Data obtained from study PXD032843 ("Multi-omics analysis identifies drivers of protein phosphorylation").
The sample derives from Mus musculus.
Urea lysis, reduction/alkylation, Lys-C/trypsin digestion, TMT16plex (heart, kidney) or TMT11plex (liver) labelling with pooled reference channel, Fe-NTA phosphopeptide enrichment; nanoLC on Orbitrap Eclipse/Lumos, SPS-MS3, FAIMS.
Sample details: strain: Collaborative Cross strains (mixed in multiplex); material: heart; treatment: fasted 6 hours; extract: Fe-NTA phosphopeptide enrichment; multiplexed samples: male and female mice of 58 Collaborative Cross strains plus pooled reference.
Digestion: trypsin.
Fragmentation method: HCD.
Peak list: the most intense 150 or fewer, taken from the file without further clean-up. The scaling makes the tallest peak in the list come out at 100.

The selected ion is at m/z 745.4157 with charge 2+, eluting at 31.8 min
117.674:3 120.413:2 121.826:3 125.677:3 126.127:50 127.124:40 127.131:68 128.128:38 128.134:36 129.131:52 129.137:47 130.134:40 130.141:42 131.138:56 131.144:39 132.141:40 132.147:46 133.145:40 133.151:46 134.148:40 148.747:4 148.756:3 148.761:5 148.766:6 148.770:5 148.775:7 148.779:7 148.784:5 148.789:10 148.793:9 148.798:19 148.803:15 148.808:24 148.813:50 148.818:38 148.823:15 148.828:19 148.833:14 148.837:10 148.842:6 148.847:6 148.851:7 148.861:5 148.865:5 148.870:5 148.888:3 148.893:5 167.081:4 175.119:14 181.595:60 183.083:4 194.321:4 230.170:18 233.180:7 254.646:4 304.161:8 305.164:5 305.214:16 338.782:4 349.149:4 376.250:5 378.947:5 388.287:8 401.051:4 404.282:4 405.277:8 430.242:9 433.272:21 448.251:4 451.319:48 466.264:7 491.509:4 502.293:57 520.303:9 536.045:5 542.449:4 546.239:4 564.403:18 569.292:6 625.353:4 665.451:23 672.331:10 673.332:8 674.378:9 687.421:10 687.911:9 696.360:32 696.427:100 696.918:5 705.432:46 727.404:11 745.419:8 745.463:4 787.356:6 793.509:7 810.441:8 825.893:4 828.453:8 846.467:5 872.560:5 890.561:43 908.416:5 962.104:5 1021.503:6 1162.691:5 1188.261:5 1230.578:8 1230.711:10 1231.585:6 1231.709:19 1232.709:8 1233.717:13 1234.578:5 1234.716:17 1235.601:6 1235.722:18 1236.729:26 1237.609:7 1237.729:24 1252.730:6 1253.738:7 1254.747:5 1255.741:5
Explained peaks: y1 +K(+304.21) 451.319; y2 +L 564.403; y3 +T 665.451; y4 +Q 793.509; y5 +P 890.561; b1 +(+304.21)-Q 433.272; b2-H3PO4 502.293; b4-H3PO4 727.404; b5-H3PO4 828.453; b5-H2O 908.416; b6-H2O 1021.503; a1 405.277; parent-H3PO4++ 696.427; parent++ 745.419; whole tag 305.214; tag reporter 126.127; tag reporter 127.124; tag reporter 127.131; tag reporter 128.128; tag reporter 128.134; tag reporter 129.131; tag reporter 129.137; tag reporter 130.134; tag reporter 130.141; tag reporter 131.138; tag reporter 131.144; tag reporter 132.141; tag reporter 132.147; tag reporter 133.145; tag reporter 133.151; tag reporter 134.148
Best hit: (+304.21)-QS(+79.97)PQTLK(+304.21) - 0.99
PTMs: a TMTpro tag on the N-terminus, phosphorylation on S2 and a TMTpro tag on K7
Elemental formula: C50[13C]14H111N12[15N]4O21P
Monoisotopic mass: 1488.8198 Da
Share of listed intensity explained: 55%
Organism: Mus musculus
Residues the ladder does not order: none